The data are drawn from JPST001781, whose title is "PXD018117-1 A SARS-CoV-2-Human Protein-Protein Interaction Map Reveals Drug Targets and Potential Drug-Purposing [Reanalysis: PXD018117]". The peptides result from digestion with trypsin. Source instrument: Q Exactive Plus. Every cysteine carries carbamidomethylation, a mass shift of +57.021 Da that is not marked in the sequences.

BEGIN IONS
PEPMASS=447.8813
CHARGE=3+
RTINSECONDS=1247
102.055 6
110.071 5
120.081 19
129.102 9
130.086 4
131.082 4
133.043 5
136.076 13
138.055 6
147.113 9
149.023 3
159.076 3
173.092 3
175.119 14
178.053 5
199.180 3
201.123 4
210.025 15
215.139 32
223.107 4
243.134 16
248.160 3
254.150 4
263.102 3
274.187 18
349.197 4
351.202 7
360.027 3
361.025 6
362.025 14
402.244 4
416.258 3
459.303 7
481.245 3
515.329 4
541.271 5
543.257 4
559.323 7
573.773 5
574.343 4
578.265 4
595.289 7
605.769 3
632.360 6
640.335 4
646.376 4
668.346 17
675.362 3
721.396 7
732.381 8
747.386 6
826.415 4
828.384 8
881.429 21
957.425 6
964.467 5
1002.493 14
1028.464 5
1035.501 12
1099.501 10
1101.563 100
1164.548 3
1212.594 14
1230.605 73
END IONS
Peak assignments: a2 215.139, y7 881.429, immonium F 120.081, b2 243.134, y1 175.119, y9-CH4SO 1035.501, y9 1099.501, y4 459.303, y6 721.396, immonium E 102.055, y8-CH4SO 964.467, y8 1028.464, immonium C(cam) 133.043, y10-H2O++ 605.769, y10-CH4SO 1164.548
Likeliest peptide: LEAM[Oxidation]CFDGVKR - 98%
Monoisotopic mass: 1340.6217 Da
Backbone bonds with an ion: 6 of 10
Measured neutral mass: 1340.622 Da
Residues whose order the peaks leave open: L1-E2, F6-D7, G8-K10